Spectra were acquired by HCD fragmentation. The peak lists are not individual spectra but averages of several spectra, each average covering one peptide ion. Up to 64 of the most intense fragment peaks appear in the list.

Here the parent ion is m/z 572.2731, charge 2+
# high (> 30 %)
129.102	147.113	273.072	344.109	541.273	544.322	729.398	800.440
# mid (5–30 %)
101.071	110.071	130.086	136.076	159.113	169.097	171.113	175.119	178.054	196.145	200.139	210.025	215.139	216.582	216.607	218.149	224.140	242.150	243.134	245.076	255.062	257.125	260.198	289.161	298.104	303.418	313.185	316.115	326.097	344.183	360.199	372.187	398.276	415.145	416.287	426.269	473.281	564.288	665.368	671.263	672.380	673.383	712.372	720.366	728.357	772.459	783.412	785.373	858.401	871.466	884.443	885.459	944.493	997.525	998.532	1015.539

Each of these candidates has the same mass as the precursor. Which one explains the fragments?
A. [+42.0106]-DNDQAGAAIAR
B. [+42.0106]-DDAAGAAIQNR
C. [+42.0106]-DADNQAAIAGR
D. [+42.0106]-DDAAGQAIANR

D, sequence [+42.0106]-DDAAGQAIANR. Matching b and y ions: 1 for A, 9 for B, 3 for C and 13 for D.

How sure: 99%
Fragment matches:
y7	729.398
b2	273.072
y8	800.440
b3	344.109
y5	544.322
int. QAI	313.185
y3	360.199
y1	175.119
a3	316.115
b4	415.145
y4	473.281
b2-H2O	255.062
b3-H2O	326.097
y6	672.380
a2	245.076
y7-NH3	712.372
int. AGQ	257.125
y9	871.466
b7	671.263
y8-NH3	783.412
y2	289.161
imm(Q)	101.071